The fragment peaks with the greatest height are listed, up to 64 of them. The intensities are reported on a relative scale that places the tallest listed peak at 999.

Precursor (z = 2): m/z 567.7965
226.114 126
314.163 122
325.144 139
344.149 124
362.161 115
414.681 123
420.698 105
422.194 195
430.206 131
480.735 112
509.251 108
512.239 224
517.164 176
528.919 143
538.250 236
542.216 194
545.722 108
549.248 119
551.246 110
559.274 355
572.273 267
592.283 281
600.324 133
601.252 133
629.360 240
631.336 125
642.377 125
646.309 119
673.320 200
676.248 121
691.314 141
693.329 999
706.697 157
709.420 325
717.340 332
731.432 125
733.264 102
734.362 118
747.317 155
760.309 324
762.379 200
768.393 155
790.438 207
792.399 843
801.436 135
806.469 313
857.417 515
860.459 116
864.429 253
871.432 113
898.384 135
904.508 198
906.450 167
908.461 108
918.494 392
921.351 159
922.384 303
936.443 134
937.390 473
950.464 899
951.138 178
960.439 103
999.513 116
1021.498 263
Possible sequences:
  IASAVTGIC(cam)SR: 99%
PTMs: carbamidomethylation on C9
Formula: C46H83N15O16S
Calculated monoisotopic mass: 1133.5863 Da
Intensity explained: 27%
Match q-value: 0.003
From protein: CFEM domain-containing protein (PDIGIT_LOCUS13343, A0A9W4USZ2)
Taxon: Periconia digitata
Order taken from the database: S3-A4, I8-R11
Peak identities: 559.274 (parent-NH3++), 592.283 (y5), 600.324 (b7), 693.329 (y6), 792.399 (y7), 950.464 (y9), 1021.498 (y10)

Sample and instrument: Sampled organism(s): Periconia digitata. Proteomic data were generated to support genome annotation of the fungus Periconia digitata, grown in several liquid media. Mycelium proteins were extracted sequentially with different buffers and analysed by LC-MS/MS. Sample details: strain: Y3 (CNCM I-4278); material: mycelium. Peptides were produced with trypsin as the protease. Analysis was carried out on timsTOF Pro.